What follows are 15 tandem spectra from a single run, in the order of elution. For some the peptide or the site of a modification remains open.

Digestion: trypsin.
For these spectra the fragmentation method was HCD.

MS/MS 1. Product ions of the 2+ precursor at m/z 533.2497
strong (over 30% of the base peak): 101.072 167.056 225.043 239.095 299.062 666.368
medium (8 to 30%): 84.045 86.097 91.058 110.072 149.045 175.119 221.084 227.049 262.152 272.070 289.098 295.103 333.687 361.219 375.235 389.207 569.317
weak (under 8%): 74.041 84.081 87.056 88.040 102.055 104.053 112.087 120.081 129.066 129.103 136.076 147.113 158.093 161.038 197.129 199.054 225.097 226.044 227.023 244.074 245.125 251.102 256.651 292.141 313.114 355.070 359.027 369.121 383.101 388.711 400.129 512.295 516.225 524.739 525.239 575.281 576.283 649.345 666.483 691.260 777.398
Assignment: C(+57.02)QQ(-17.03)PGHISR
Est. probability: 75%
Alternative assignments: n/a
Explained peaks:
666.368,y6
101.072,imm Q
272.070,b2-NH3
84.045,imm Q-NH3
175.119,y1
333.687,y6²⁺
110.072,imm H
262.152,y2
86.097,imm L/I
569.317,y5
289.098,b2
375.235,y3
389.207,y7²⁺
512.295,y4
400.129,b3
256.651,y4²⁺
158.093,y1-NH3
383.101,b3-NH3
777.398,y7
525.239,precursor-NH3²⁺ iso1
292.141,int(PGH)
524.739,precursor-NH3²⁺
649.345,y6-NH3
691.260,b6
245.125,y2-NH3
112.087,imm R-NH3

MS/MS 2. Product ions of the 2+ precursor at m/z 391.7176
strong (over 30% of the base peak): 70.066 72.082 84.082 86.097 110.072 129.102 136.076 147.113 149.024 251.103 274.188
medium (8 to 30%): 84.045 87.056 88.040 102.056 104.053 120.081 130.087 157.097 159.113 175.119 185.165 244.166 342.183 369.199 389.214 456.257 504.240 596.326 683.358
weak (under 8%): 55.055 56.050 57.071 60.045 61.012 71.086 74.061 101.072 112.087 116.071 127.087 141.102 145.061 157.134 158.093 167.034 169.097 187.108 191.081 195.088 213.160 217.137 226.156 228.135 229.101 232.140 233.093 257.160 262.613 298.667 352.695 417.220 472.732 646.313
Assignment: VSGGIHGR
Est. probability: 60%
Alternative assignments: n/a
Explained peaks:
72.082,imm V
86.097,imm L/I
110.072,imm H
175.119,y1
683.358,y7
342.183,y7²⁺
596.326,y6
159.113,a2
369.199,y3
60.045,imm S
187.108,b2
158.093,y1-NH3
232.140,y2
298.667,y6²⁺
169.097,b2-H2O
228.135,int(GGI)
112.087,imm R-NH3

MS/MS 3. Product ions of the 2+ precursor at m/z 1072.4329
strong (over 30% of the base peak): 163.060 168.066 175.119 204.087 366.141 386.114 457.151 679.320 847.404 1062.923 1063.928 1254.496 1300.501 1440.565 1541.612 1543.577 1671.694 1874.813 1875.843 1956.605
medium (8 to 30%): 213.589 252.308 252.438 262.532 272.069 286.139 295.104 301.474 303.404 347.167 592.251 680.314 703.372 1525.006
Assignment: QC(+57.02)NAQTGEC(+57.02)SC(+57.02)PAGFQGDR as its M+1 isotope
Est. probability: 85%
Alternative assignments: n/a
Modifications: carbamidomethylation on C2, carbamidomethylation on C9 and carbamidomethylation on C11 | Share of listed intensity explained: 40%
Explained peaks:
847.404,y8
1440.565,y13
1541.612,y14
386.114,b3-NH3
1254.496,y11
457.151,b4-NH3
1062.923,precursor-H2O²⁺
679.320,y6
175.119,y1
347.167,y3
272.069,b2-NH3

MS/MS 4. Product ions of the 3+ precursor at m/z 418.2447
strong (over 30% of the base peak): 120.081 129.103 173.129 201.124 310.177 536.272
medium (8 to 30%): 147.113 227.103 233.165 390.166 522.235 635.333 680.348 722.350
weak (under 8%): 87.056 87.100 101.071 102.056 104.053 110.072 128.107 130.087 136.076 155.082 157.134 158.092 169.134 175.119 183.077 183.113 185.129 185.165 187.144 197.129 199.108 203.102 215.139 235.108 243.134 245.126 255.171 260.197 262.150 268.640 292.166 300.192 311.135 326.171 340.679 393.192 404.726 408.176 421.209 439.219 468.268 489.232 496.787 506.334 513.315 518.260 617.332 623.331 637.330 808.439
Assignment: FIAIKPDGVHR
Est. probability: 65%
Alternative assignments: n/a
Explained peaks:
120.081,imm F
680.348,y6
233.165,a2
175.119,y1
468.268,y4
110.072,imm H
404.726,y7²⁺
340.679,y6²⁺
808.439,y7
158.092,y1-NH3
496.787,y9²⁺

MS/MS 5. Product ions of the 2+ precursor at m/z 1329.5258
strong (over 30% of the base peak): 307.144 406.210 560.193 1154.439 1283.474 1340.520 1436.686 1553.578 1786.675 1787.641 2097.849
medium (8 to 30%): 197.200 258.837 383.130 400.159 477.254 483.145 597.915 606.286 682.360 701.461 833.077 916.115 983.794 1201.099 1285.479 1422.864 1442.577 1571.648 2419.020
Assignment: GNNNC(+57.02)PLTSEETGEGC(+57.02)ESDEAVC(+57.02)K as its M+1 isotope
Est. probability: 90%
Alternative assignments: n/a
Modifications: carbamidomethylation on C5, carbamidomethylation on C16 and carbamidomethylation on C23 | Share of listed intensity explained: 52%
Explained peaks:
307.144,y2
2097.849,y19
1340.520,y12
1154.439,y10
1786.675,y16
560.193,b5
406.210,y3
1553.578,y14-NH3
1283.474,y11
606.286,y5
477.254,y4
400.159,b4
383.130,b4-NH3

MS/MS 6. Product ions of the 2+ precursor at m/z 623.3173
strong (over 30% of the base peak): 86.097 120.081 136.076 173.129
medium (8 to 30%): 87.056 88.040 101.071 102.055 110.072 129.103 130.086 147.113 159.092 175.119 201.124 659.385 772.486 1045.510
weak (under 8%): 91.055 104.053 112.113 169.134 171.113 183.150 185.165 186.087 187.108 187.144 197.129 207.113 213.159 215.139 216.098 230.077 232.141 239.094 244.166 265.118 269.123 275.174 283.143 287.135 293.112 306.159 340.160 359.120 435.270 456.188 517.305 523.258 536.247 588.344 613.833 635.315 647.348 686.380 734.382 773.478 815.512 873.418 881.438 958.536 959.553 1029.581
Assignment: TVATTHVTEMR
Est. probability: 99%
Alternative assignments: n/a
Modifications: none | Mass error: +1.4 ppm | Share of listed intensity explained: 27% | Termini: one end was not made by the enzyme
Explained peaks:
173.129,a2
110.072,imm H
175.119,y1
201.124,b2
102.055,imm E
1045.510,y9
104.053,imm M
523.258,y9²⁺
244.166,a3
635.315,y5
873.418,y7
306.159,y2
536.247,y4
340.160,int(TTH)

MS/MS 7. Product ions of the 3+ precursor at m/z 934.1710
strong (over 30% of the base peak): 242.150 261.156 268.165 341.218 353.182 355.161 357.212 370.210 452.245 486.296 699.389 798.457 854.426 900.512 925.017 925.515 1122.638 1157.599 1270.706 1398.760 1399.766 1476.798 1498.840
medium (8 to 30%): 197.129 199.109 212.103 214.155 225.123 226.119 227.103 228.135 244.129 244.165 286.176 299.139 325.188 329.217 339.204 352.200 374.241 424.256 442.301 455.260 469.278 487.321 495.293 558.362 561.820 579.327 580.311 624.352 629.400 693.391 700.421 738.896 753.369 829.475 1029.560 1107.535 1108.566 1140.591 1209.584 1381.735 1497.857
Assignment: IATALPGIVQEETPEQPNIVIMNPPK as its M+1 isotope
Est. probability: 80%
Alternative assignments: IATALPGIVQ(+0.98)EETPEQPNIVIMNPPK - 5%
Either deamidation, or the instrument picked a heavier isotope.
Explained peaks, taking the likeliest candidate:
341.218,y3
1122.638,y10
357.212,b4
355.161,int(PEQ)
1476.798,y13
699.389,y6
798.457,y7
268.165,b3-H2O
325.188,int(PNI)
424.256,int(PNIV)
339.204,b4-H2O
228.135,y4²⁺
244.129,int(ATA)
738.896,y13²⁺
226.119,int(ATA-H2O)
244.165,y2
455.260,y4
561.820,y10²⁺
329.217,a4
286.176,b3
495.293,int(PGIVQ)
1108.566,y20-NH3²⁺

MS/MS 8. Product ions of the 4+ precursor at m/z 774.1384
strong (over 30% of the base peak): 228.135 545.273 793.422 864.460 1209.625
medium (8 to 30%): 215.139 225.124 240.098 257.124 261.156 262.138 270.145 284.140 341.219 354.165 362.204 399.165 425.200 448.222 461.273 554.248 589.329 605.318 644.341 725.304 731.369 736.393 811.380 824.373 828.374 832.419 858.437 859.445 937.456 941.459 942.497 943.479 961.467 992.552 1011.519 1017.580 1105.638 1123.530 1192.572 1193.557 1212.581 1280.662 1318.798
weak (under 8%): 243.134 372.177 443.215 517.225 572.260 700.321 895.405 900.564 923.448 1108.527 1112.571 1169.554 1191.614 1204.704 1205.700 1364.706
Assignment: EIEAEQQLSSDNLQGAVAPTFAGFQVTNK as its M+1 isotope
Est. probability: 95%
Alternative assignments: n/a
Modifications: none | Share of listed intensity explained: 44%
Explained peaks:
793.422,y7
1209.625,y11
228.135,int(GAV)
864.460,y8
362.204,y3
215.139,a2
354.165,b3-H2O
828.374,b7
1280.662,y12
1011.519,y9
605.318,y11²⁺
425.200,b4-H2O
257.124,int(QGA)
225.124,b2-H2O
461.273,y4
261.156,y2
941.459,b8
736.393,y6
589.329,y5
270.145,int(APT)
554.248,b5-H2O
372.177,b3
243.134,b2
923.448,b8-H2O
1191.614,y11-H2O
443.215,b4
700.321,b6
572.260,b5
1112.571,y10

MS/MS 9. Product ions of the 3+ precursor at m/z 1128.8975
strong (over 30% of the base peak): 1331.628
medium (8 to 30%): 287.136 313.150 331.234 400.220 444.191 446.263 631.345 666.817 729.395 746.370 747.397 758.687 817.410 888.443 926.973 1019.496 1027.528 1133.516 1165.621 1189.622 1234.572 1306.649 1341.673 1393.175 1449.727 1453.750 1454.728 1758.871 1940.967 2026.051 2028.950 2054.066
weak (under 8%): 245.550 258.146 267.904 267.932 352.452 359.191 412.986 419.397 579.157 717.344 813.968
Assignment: SIGTQLFFN(+0.98)RPNIYSSNLPTNMAADNADLAK
Est. probability: 55%
Alternative assignments: SIGTQLFFNRPN(+0.98)IYSSNLPTNMAADNADLAK - 20%; SIGTQLFFNRPNIYSSN(+0.98)LPTNMAADNADLAK - 15%
The fragments leave the site open.
Explained peaks, taking the likeliest candidate:
1331.628,y13
631.345,y6
888.443,y9
817.410,y8
2054.066,b18
1019.496,y10
746.370,y7
1165.621,b10
2026.051,a18
1234.572,y12
1393.175,y25²⁺
1133.516,y11
1027.528,b18²⁺
1940.967,b17
747.397,b7
313.150,int(PTN)
1449.727,y26²⁺
446.263,y4
287.136,int(GTQ)
729.395,b7-H2O
331.234,y3
400.220,int(IGTQ)
444.191,int(PTNM)
359.191,b4
258.146,b3

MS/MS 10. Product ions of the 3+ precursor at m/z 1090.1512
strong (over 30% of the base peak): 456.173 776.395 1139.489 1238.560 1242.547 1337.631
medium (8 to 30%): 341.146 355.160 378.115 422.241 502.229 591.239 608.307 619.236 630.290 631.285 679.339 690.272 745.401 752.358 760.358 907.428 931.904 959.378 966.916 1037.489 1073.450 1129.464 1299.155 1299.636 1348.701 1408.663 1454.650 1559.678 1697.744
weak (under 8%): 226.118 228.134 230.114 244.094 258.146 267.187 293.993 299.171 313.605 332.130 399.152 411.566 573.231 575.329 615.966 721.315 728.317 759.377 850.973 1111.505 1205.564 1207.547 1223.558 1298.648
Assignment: MMDIDSEHLGIPDQDYAVVCEMPAGEFQK
Est. probability: 99%
Alternative assignments: n/a
Modifications: none | Mass error: +2.6 ppm | Share of listed intensity explained: 71%
Explained peaks:
776.395,y7
1242.547,b11
456.173,int(PDQD)
1139.489,y10
1238.560,y11
1337.631,y12
907.428,y8
608.307,y5
422.241,y3
1129.464,b10
378.115,b3
690.272,int(PDQDYA)
619.236,int(PDQDY)
341.146,int(PDQ)
355.160,int(PAGE)
1408.663,y13
630.290,int(PAGEFQ)
1454.650,b13
959.378,b8
1697.744,b15
502.229,int(PAGEF)
679.339,y6
759.377,y7-NH3
226.118,int(PAG)
244.094,int(DQ)
332.130,int(VCE)
258.146,y2-NH3

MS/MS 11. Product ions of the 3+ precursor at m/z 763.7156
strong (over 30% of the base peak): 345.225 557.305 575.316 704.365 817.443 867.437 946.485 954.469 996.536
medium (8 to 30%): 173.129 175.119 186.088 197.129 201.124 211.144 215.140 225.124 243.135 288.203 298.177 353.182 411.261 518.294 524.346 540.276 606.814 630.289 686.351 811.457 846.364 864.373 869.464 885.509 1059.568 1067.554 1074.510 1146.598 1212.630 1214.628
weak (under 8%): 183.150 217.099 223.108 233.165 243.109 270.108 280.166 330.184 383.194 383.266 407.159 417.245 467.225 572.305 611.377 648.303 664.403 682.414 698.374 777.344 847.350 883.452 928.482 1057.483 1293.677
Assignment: EIQNYESPLFLSYFPDGIR as its M+1 isotope
Est. probability: 99%
Alternative assignments: n/a
Modifications: none | Share of listed intensity explained: 48%
Explained peaks:
954.469,y8
557.305,y5
345.225,y3
867.437,y7
175.119,y1
1067.554,y9
288.203,y2
215.140,a2
243.135,b2
173.129,int(LS-CO)
201.124,int(LS)
298.177,int(SPL)
630.289,b5-H2O
1214.628,y10
1074.510,b9
846.364,b7-H2O
864.373,b7
211.144,int(PL)
353.182,b3-H2O
540.276,y5-NH3
225.124,b2-H2O
847.350,b7-NH3
270.108,int(PDG)
648.303,b5
467.225,b4-H2O
183.150,int(PL-CO)
280.166,int(SPL-H2O)
243.109,int(QN)
383.194,int(PDGI)
407.159,int(NYE)
777.344,b6
1057.483,b9-NH3

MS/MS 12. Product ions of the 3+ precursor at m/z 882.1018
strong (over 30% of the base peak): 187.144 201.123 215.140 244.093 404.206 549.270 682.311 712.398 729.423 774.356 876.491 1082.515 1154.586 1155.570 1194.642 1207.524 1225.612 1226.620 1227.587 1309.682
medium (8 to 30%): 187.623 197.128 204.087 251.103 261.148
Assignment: GLTNYN(+0.98)EVADELVADYFQNNLIK
Est. probability: 65%
Alternative assignments: GLTN(+0.98)YNEVADELVADYFQNNLIK - 15%; GLTNYNEVADELVADYFQNNLIK as its M+1 isotope - 10%
Either deamidation, or the instrument picked a heavier isotope.
Explained peaks, taking the likeliest candidate:
1226.620,y10 iso1
1225.612,y10
1154.586,y9
729.423,y6
876.491,y7
712.398,y6-NH3
187.144,y3²⁺
1207.524,b11
549.270,b5

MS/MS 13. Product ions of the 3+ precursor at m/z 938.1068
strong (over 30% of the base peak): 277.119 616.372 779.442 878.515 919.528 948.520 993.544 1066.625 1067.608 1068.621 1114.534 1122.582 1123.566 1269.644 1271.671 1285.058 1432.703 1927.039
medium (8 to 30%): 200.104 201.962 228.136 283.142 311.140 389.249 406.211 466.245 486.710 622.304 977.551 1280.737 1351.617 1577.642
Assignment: FELNDGGSC(+57.02)TVAQYFEDVYNITLR as its M+1 isotope
Est. probability: 90%
Alternative assignments: n/a
Modifications: carbamidomethylation on C9 | Share of listed intensity explained: 52%
Explained peaks:
993.544,y8
779.442,y6
1269.644,y10
1122.582,y9
1432.703,y11
277.119,b2
878.515,y7
616.372,y5
200.104,int(AQ)
389.249,y3
311.140,int(YF)
283.142,int(YF-CO)
228.136,int(LN)

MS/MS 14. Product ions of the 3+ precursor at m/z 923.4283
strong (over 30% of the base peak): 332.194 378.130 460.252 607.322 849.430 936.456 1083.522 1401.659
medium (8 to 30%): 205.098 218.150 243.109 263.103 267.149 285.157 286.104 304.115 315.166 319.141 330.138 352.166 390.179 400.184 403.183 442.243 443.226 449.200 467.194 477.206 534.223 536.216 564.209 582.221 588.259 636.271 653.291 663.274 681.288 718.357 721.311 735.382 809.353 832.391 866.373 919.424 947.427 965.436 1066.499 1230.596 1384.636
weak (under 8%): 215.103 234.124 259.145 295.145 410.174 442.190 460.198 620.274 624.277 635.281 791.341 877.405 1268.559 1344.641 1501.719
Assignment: GFFDDVQGVTSDVGNFFSNQFQNAK
Est. probability: 99%
Alternative assignments: n/a
Modifications: none | Mass error: +4.2 ppm | Share of listed intensity explained: 84% | Termini: one end was not made by the enzyme
Explained peaks:
936.456,y8
1083.522,y9
607.322,y5
332.194,y3
378.130,int(FDD)
849.430,y7
1401.659,y12
460.252,y4
304.115,int(TSD)
1230.596,y10
443.226,y4-NH3
681.288,b6
919.424,y8-NH3
735.382,y6
1066.499,b10
218.150,y2
582.221,b5
205.098,b2
965.436,b9
718.357,y6-NH3
1384.636,y12-NH3
653.291,a6
315.166,y3-NH3
442.243,y4-H2O
286.104,int(TSD-H2O)
263.103,int(FD)
663.274,b6-H2O
285.157,int(VQG)
947.427,b9-H2O
267.149,int(FF-CO)
866.373,b8
564.209,b5-H2O
352.166,b3
243.109,int(NQ)
390.179,int(NQF)
832.391,y7-NH3
319.141,int(GNF)
403.183,int(VTSD)
809.353,b7
400.184,int(DVQG)
467.194,b4
791.341,b7-H2O
1344.641,y11
410.174,int(FFD)
215.103,int(DV)
1268.559,b12
295.145,int(FF)

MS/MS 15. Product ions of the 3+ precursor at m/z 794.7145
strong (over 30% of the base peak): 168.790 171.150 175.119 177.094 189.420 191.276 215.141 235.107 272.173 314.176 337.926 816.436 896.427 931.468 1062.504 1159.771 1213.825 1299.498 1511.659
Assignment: MTLEAIASWMNAMDTSGWIPR as its M+1 isotope
Est. probability: 90%
Alternative assignments: n/a
Modifications: none | Share of listed intensity explained: 38%
Explained peaks:
272.173,y2
816.436,y7
931.468,y8
175.119,y1
1062.504,y9